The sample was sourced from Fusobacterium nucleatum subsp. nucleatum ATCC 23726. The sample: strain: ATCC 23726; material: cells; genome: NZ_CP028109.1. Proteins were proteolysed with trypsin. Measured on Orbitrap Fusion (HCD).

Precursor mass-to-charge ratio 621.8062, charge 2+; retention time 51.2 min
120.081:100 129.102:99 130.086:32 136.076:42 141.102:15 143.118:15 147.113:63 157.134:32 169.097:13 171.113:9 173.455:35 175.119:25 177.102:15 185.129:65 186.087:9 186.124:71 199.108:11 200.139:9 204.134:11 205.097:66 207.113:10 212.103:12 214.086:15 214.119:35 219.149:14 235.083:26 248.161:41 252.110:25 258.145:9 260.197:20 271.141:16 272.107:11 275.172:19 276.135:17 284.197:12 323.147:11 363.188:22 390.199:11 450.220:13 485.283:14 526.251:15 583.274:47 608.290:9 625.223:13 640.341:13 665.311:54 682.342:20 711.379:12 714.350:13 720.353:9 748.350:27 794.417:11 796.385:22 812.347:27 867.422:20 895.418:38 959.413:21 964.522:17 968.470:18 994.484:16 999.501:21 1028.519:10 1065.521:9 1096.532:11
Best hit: IAVFM[Oxidation]GGTSSEK
Match probability: 99%
Modified residues: oxidation on M5
Theoretical neutral mass: 1241.5962 Da
Share of listed intensity explained: 41%
Bond coverage: 8 of 11
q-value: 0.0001
Taxon: Fusobacterium nucleatum
Observed mass: 1241.598 Da
Order taken from the database: I1-A2, G7-T8, S10-E11
Peak assignments:
y1	147.113
y3	363.188
y4	450.220
y6	608.290
y7	665.311
y8	812.347
y9	959.413
b2	185.129
b3	284.197
y1-H2O	129.102
y1-NH3	130.086
y2-H2O	258.145
y8-CH4SO	748.350
y9-CH4SO	895.418
y10-CH4SO	994.484
y11-CH4SO	1065.521
a2	157.134
immonium F	120.081